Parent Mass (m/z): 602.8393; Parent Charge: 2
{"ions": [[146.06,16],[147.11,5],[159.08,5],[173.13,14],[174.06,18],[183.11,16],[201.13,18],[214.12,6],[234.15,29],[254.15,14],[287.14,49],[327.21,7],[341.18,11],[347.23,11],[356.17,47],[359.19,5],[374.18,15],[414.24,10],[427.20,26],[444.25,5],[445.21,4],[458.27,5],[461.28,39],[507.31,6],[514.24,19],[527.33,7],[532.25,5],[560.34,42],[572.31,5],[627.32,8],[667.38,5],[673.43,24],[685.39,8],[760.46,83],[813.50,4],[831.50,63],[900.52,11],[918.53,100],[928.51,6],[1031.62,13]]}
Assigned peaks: 147.11: y1+ +K, 234.15: y2+ +S, 347.23: y3+ +I, 461.28: y4+ +N, 560.34: y5+ +V, 673.43: y6+ +L, 760.46: y7+ +S, 831.50: y8+ +A, 918.53: y9+ +S, 1031.62: y10+ +L, 174.06: b1+ +[Acetyl]-M, 287.14: b2+ +L, 374.18: b3+ +S, 445.21: b4+ +A, 532.25: b5+ +S, 444.25: y4-NH3+, 813.50: y8-H2O+, 900.52: y9-H2O+, 507.31: y10-H2O++, 356.17: b3-H2O+, 427.20: b4-H2O+, 514.24: b5-H2O+, 627.32: b6-H2O+, 146.06: a1+, 159.08: int(SA), 173.13: int(LS-CO), 183.11: int(LS-H2O), 201.13: int(LS), 214.12: int(VN), 327.21: int(LVN), 359.19: int(LSAS), 414.24: int(SLVN)
Candidate: [Acetyl]-MLSASLVNISK
Match confidence: firm, 99%
Mods: acetylation on the N-terminus
Molecular formula: C52H93N13O17S
Error: +8.9 ppm
Matched intensity: 92%
Taxon: Homo sapiens

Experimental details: The sample comes from Homo sapiens. Ion dissociation was performed by HCD.